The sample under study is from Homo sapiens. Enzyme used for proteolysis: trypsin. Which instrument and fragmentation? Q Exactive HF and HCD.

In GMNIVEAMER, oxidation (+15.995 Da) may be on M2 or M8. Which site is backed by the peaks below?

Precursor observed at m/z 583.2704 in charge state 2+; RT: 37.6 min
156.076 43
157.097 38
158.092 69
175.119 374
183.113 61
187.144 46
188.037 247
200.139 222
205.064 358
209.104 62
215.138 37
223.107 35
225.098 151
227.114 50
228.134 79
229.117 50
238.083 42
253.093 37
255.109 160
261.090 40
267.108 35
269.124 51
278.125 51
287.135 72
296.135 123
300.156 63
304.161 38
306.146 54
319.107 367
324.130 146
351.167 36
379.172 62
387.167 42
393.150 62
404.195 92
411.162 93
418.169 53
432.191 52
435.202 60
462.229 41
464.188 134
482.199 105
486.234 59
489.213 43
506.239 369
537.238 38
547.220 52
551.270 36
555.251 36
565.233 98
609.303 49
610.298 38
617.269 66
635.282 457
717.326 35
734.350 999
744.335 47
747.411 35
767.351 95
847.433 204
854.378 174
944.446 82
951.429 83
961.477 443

Result: site M2, GM[+15.9949]NIVEAMER. The assignment to M2 agrees with y5 at 635.282, y6 at 734.350 and y8 at 961.477, while the assignment to M8 does not.

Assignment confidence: 99%
Identified fragments: [(175.119, "y1"), (304.161, "y2"), (435.202, "y3"), (506.239, "y4"), (635.282, "y5"), (734.350, "y6"), (847.433, "y7"), (961.477, "y8"), (205.064, "b2"), (319.107, "b3"), (432.191, "b4"), (158.092, "y1-NH3"), (287.135, "y2-NH3"), (489.213, "y4-NH3"), (617.269, "y5-H2O"), (717.326, "y6-NH3"), (944.446, "y8-NH3"), (255.109, "b3-CH4SO"), (404.195, "a4"), (551.270, "p-CH4SO²⁺"), (200.139, "NI-CO internal"), (228.134, "NI internal"), (229.117, "VE internal"), (261.090, "ME internal"), (300.156, "VEA internal")]